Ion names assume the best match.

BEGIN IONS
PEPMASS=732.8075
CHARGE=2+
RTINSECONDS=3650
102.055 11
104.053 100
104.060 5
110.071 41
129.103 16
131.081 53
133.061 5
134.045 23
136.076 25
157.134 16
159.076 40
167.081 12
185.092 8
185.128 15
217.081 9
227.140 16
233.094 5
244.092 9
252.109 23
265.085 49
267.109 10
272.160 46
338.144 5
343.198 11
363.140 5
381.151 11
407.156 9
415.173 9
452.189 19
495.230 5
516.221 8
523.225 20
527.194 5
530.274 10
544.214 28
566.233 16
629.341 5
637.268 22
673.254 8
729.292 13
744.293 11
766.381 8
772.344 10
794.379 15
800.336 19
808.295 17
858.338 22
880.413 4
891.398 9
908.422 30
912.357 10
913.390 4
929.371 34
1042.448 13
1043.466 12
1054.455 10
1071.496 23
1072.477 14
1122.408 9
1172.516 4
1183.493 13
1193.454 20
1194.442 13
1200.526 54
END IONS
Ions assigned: {"y1": 134.05, "y2": 265.09, "y6": 808.30, "y9": 1122.41, "y10": 1193.45, "b2": 159.08, "b3": 272.16, "b4": 343.20, "b8": 794.38, "b9": 908.42, "b10": 1071.50, "b11": 1200.53, "b9-NH3": 891.40, "b10-NH3": 1054.46, "b11-NH3": 1183.49, "a2": 131.08, "a8": 766.38, "int AI-CO": 157.13, "int AI": 185.13, "int HN": 252.11, "int EH": 267.11, "int AEH": 338.14, "int EHN-H2O": 363.14, "int EHN": 381.15, "int NYE": 407.16, "int HNY": 415.17, "int NAEH": 452.19, "int EHNY": 544.21, "imm. E": 102.06, "imm. M": 104.05, "imm. H": 110.07, "imm. Y": 136.08}
Interpretation: SAIANAEHNYEMD (prob. 99%)
Monoisotopic mass: 1463.5987 Da; Precursor error: +1.2 ppm; Intensity explained: 67%; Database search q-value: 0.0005; From protein: Large ribosomal subunit protein uL22 (rplV, P42060); Position in protein: 53-65; Taxon: Bacillus subtilis; Measured neutral mass: 1463.600 Da; Peptide ends: one end was not made by the enzyme; Order not fixed by the main ion series: S1-A2, N5-E7

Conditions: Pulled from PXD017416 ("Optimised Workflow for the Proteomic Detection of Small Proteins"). This sample is of Bacillus subtilis subsp. subtilis str. 168 origin. Sample conditions: strain: 168 trp+; material: cells (intracellular proteins); extract: Lys-C digest; method: Q Exactive, HCD. Fragmentation was done with HCD.